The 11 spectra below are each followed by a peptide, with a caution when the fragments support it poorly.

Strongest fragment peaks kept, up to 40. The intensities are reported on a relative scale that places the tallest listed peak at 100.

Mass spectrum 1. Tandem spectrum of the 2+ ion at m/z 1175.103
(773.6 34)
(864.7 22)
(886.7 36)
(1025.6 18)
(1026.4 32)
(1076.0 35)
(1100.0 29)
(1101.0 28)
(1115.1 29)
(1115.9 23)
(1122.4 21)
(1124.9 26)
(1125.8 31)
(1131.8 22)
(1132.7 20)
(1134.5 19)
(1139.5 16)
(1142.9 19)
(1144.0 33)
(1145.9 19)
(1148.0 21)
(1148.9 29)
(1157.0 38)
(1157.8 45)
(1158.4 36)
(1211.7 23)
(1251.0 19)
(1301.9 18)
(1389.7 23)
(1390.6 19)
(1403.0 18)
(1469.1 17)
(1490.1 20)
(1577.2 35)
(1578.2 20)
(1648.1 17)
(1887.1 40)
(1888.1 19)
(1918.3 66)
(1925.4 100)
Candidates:
#1 GLAITFVASSTDSNVLNQVQER, very likely, 90%
Identified fragments: 1918.3 [b(19)], 886.7 [y(7)], 1577.2 [y(14) or b(16)], 773.6 [y(6) or b(8)], 1100.0 [y(9)], 1490.1 [y(13)], 1251.0 [b(13)], 1145.9 [b(12)-H2O], 1403.0 [y(12)], 1301.9 [y(11)], 1648.1 [y(15)]

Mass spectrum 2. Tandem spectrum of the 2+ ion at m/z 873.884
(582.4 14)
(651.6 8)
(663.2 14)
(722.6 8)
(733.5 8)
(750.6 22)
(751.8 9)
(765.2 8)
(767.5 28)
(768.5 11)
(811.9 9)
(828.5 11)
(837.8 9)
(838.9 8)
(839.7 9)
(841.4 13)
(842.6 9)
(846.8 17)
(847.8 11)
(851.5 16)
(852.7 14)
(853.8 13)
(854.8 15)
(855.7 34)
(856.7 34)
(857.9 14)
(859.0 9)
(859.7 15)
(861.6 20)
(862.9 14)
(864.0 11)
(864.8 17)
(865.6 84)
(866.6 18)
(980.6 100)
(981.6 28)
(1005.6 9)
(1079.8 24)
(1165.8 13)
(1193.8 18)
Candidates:
#1 YFDQNVDPSVEDYR, very likely, 90%
Identified fragments: 980.6 [y(8)], 865.6 [y(7)], 767.5 [b(6)], 981.6 [y(8) iso1], 1079.8 [y(9)], 750.6 [y(6)-H2O or b(6)-NH3], 866.6 [y(7) iso1], 1193.8 [y(10)], 582.4 [y(4)], 1165.8 [b(10)]

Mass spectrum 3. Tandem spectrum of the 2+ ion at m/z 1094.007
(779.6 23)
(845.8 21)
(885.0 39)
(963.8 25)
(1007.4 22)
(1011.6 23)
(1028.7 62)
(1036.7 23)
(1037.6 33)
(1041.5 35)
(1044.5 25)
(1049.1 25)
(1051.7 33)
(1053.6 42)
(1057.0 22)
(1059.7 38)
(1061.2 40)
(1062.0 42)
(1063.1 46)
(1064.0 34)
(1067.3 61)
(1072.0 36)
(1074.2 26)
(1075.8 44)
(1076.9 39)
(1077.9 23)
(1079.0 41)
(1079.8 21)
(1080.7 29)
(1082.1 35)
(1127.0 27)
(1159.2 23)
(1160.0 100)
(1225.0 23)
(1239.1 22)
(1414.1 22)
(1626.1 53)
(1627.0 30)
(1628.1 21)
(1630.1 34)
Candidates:
#1 AHFDSPSGNDPVALDLESMGK, toss-up, 60%
Identified fragments: 1160.0 [y(11)], 1028.7 [b(10)], 1630.1 [y(16)], 963.8 [y(9)], 1011.6 [b(10)-NH3], 1225.0 [b(12)], 779.6 [y(7)]

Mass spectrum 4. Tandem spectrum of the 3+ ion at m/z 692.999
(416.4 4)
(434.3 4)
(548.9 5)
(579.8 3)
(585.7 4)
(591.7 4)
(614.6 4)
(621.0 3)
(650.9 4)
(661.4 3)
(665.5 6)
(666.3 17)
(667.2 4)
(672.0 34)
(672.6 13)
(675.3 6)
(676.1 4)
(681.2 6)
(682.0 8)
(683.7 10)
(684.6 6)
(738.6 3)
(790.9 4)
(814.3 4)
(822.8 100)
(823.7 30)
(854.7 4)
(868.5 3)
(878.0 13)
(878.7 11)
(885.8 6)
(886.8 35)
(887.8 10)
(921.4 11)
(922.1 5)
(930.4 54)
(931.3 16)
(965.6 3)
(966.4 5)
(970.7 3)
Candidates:
#1 M(+15.99)ASQPAM(+15.99)NSNKPNNVSLNK, very likely, 90%
Identified fragments: 822.8 [y(15)++], 930.4 [y(17)++], 886.8 [y(16)++], 921.4 [y(17)-NH3++ or y(17)-H2O++], 868.5 [y(8)-NH3], 738.6 [y(13)++], 965.6 [y(18)++]

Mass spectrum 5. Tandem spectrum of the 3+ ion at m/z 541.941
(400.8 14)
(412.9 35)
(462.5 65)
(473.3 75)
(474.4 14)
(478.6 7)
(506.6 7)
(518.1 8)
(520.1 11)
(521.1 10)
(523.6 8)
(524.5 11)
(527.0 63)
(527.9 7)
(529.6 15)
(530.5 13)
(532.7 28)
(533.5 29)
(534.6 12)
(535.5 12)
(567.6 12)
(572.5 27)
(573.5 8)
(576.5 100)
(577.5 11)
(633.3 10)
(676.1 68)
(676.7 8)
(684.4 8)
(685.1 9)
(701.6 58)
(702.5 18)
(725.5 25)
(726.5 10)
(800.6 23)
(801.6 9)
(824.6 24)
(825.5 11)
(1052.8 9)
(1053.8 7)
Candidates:
#1 HSGVSAADVVEVPNSR, very likely, 90%
Identified fragments: 576.5 [b(12)++], 473.3 [y(4)], 462.5 [b(10)++], 527.0 [b(11)++], 701.6 [y(6)], 412.9 [b(9)++], 572.5 [y(5)], 725.5 [b(8) or b(15)++], 824.6 [b(9)], 800.6 [y(7)], 702.5 [y(6) iso1], 474.4 [y(4) iso1], 567.6 [b(12)-H2O++], 825.5 [b(9) iso1], 801.6 [y(7) iso1], 1052.8 [b(11)], 573.5 [y(5) iso1], 518.1 [b(11)-H2O++], 1053.8 [b(11) iso1]

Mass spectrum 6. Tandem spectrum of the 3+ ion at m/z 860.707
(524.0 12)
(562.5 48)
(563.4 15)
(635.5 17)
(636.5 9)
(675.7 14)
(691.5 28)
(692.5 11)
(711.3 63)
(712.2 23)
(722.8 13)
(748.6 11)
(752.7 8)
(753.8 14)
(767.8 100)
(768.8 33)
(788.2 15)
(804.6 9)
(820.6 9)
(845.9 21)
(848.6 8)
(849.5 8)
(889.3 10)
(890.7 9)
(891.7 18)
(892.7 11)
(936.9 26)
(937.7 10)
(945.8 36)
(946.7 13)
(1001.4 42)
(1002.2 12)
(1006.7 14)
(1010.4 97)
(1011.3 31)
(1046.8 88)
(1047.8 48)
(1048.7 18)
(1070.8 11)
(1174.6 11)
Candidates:
#1 DM(+15.99)THPEGGIFSAEDADSLEPSGSSK, very likely, 90%
Identified fragments: 1010.4 [b(19)++], 562.5 [y(6)], 1001.4 [b(19)-H2O++], 945.8 [b(18)++], 691.5 [y(7)], 891.7 [y(9)], 563.4 [y(6) iso1], 788.2 [b(15)++], 1006.7 [y(10)], 692.5 [y(7) iso1], 892.7 [y(9) iso1], 889.3 [b(17)++], 804.6 [y(8)], 752.7 [b(14)++]

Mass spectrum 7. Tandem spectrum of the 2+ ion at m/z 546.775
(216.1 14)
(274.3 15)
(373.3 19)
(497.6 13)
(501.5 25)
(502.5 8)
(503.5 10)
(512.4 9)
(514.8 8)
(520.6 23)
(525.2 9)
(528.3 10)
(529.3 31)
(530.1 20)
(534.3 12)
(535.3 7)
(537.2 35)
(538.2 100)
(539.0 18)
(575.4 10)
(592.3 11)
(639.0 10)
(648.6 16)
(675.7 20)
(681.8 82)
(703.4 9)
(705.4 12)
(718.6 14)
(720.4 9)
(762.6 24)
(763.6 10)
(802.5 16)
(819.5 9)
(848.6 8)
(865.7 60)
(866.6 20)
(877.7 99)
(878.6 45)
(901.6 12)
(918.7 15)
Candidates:
#1 SQDNFQVVR, near certain, 99%
Identified fragments: 538.2 [p-H2O++], 877.7 [y(7)], 878.6 [y(7) iso1], 501.5 [y(4)], 762.6 [y(6)], 373.3 [y(3)], 648.6 [y(5)], 802.5 [b(7)-NH3], 918.7 [b(8)], 274.3 [y(2)], 216.1 [b(2)], 901.6 [b(8)-NH3], 592.3 [b(5)], 763.6 [y(6) iso1], 503.5 [y(8)++], 575.4 [b(5)-NH3], 703.4 [b(6)-NH3], 819.5 [b(7)], 720.4 [b(6)], 502.5 [y(4) iso1]

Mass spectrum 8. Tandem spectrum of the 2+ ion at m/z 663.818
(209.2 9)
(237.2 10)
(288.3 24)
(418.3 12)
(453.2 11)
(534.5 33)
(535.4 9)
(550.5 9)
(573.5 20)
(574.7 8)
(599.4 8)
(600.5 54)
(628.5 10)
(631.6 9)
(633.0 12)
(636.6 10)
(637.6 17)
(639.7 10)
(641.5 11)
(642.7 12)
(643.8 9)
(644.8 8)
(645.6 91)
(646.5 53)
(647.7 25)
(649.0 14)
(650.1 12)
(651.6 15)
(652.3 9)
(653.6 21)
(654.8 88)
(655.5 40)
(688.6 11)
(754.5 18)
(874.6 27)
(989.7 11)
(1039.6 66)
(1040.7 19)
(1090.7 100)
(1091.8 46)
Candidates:
#1 HVTDGEDGLDIR, near certain, 99%
Identified fragments: 1090.7 [y(10)], 654.8 [p-H2O++], 1039.6 [b(10)], 1091.8 [y(10) iso1], 874.6 [y(8)], 288.3 [y(2)], 573.5 [y(5)], 1040.7 [b(10) iso1], 754.5 [b(7)], 688.6 [y(6)], 453.2 [b(4)], 989.7 [y(9)], 237.2 [b(2)], 209.2 [a(2)]

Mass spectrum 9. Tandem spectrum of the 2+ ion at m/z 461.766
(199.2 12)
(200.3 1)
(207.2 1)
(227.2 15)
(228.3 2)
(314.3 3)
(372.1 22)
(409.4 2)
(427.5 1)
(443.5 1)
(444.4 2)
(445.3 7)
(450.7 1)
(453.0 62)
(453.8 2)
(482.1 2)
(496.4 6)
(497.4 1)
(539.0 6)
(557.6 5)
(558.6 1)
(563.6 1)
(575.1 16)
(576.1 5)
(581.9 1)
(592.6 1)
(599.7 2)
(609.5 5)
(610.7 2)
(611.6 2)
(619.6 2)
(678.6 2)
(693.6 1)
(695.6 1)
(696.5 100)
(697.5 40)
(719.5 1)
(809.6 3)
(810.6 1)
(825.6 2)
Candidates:
#1 LLSLYEGK, near certain, 99%
Identified fragments: 696.5 [y(6)], 453.0 [p-H2O++], 697.5 [y(6) iso1], 227.2 [b(2)], 199.2 [a(2)], 496.4 [y(4)], 609.5 [y(5)], 809.6 [y(7)], 314.3 [b(3)], 409.4 [b(4)-H2O], 610.7 [y(5) iso1], 497.4 [y(4) iso1], 427.5 [b(4)], 810.6 [y(7) iso1], 719.5 [b(6)]

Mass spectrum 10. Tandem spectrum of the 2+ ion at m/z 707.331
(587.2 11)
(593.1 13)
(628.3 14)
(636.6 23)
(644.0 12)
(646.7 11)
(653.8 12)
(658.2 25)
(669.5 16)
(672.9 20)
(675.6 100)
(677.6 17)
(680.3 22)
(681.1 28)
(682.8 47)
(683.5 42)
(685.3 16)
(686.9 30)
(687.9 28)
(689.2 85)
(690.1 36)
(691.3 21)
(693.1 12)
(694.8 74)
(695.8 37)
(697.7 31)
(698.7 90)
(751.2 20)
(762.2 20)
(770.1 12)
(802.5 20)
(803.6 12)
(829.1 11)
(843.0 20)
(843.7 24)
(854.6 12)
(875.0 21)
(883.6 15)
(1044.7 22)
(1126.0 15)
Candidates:
#1 AAVQGM(+15.99)DGHELGGR, very likely, 90%
Identified fragments: 698.7 [p-H2O++], 689.2 [b(7)], 690.1 [b(7) iso1], 636.6 [y(12)++]

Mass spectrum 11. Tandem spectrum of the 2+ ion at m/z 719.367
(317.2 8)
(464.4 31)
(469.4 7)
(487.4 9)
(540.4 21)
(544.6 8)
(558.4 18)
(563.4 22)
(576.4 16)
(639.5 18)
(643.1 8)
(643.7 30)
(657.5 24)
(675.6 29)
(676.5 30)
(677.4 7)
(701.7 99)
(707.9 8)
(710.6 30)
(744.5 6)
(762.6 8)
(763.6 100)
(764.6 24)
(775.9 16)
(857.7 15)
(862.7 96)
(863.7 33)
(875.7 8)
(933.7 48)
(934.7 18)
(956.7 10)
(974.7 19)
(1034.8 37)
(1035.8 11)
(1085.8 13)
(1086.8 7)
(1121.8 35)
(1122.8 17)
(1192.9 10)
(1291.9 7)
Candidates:
#1 SSAASTAVSIVDAMK, near certain, 99%
Identified fragments: 763.6 [y(7)], 862.7 [y(8)], 933.7 [y(9)], 1034.8 [y(10)], 1121.8 [y(11)], 863.7 [y(8) iso1], 464.4 [y(4)], 676.5 [y(6)], 710.6 [p-H2O++], 675.6 [b(8)], 764.6 [y(7) iso1], 657.5 [b(8)-H2O], 563.4 [y(5)], 974.7 [b(11)], 934.7 [y(9) iso1], 558.4 [b(7)-H2O], 1122.8 [y(11) iso1], 576.4 [b(7)], 857.7 [b(10)-H2O], 1035.8 [y(10) iso1], 1192.9 [y(12)], 956.7 [b(11)-H2O], 487.4 [b(6)-H2O], 762.6 [b(9)], 317.2 [b(4)], 875.7 [b(10)], 1291.9 [b(14)], 677.4 [y(6) iso1], 744.5 [b(9)-H2O]

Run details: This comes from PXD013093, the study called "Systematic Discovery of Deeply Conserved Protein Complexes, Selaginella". Biological source: Selaginella moellendorffii. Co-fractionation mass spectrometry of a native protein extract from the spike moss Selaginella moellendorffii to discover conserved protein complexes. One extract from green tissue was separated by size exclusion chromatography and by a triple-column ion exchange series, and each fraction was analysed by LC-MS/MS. Digestion enzyme: trypsin. Which instrument? Orbitrap Fusion Lumos. Fragment m/z values are accurate only to about 0.5.